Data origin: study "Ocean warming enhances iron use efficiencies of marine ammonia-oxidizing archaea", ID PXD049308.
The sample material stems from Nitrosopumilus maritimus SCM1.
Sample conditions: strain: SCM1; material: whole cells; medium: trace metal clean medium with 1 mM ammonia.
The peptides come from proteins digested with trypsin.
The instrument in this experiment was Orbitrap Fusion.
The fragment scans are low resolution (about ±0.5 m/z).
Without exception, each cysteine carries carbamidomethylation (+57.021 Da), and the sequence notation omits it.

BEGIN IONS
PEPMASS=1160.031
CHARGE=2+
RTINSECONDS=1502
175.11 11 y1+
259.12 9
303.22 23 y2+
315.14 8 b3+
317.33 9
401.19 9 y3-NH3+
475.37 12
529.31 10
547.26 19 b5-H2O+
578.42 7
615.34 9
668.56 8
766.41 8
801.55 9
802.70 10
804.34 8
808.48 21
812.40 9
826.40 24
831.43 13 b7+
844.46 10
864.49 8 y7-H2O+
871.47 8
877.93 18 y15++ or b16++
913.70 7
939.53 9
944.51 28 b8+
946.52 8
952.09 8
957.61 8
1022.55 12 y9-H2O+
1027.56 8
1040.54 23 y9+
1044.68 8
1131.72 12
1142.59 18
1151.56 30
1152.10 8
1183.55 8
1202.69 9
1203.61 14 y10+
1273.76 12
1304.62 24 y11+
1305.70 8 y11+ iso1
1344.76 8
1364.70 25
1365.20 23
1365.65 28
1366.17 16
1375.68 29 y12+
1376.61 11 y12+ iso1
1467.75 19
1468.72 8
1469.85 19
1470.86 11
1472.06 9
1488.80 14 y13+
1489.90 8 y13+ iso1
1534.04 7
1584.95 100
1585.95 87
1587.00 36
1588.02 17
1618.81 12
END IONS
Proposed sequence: NSLYSHEIATYGTESTFDQR
Chance of being right: 99%
Other candidates: none in contention
Mods: none
Molecular formula: C100H147N27O37
Calculated mass: 2318.0451 Da
Bond coverage: 8 of 19
Protein match: Argininosuccinate synthase (argG, A9A1K3)
Residues: 353-372
Protein's organism: Nitrosopumilus maritimus
Residues the ladder does not order: N1-L3, Y4-E7, G12-D18